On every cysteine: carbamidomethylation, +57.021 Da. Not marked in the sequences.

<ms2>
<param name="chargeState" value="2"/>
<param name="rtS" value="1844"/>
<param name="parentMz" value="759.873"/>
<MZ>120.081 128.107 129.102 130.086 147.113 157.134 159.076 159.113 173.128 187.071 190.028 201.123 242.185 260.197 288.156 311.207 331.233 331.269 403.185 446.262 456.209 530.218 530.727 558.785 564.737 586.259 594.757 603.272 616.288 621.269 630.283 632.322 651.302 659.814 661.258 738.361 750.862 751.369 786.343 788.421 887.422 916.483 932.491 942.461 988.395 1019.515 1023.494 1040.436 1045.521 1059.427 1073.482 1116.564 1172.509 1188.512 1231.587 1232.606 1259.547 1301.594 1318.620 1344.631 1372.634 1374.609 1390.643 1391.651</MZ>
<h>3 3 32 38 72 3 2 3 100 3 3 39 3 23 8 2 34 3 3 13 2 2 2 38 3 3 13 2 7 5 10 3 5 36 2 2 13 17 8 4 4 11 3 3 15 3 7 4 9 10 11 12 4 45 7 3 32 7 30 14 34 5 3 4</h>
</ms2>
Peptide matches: {"SISDAEQRGEN(deam)ALK": "99%"}
Modified residues: deamidation on N11
Elemental formula: C61H103N19O26
Calculated monoisotopic mass: 1517.7322 Da
Share of listed intensity explained: 86%
Cleavages seen: 11 of 13
Organism: Homo sapiens
Precursor neutral mass: 1517.731 Da
Residues whose order the peaks leave open: S1-I2, G9-E10
What each peak is: 129.102: y1-H2O, 130.086: y1-NH3, 147.113: y1, 159.076: internal-DA-CO, 173.128: a2, 187.071: internal-DA, 201.123: b2, 242.185: y2-H2O, 260.197: y2, 288.156: b3, 331.233: y3, 403.185: b4, 446.262: y4, 456.209: b5-H2O, 558.785: y10++, 594.757: b11++, 621.269: b12-H2O++, 630.283: b12++, 632.322: y6, 651.302: y12-NH3++, 659.814: y12++, 750.862: prec-H2O++, 751.369: prec-H2O++ M+1, 788.421: y7, 887.422: b8, 916.483: y8, 1045.521: y9, 1073.482: b10, 1116.564: y10, 1188.512: b11, 1231.587: y11, 1259.547: b12, 1301.594: y12-NH3, 1318.620: y12, 1344.631: a13, 1372.634: b13

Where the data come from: This one is from Homo sapiens. Experimental condition: method: Q Exactive, LC-MS/MS. Frag. method: HCD.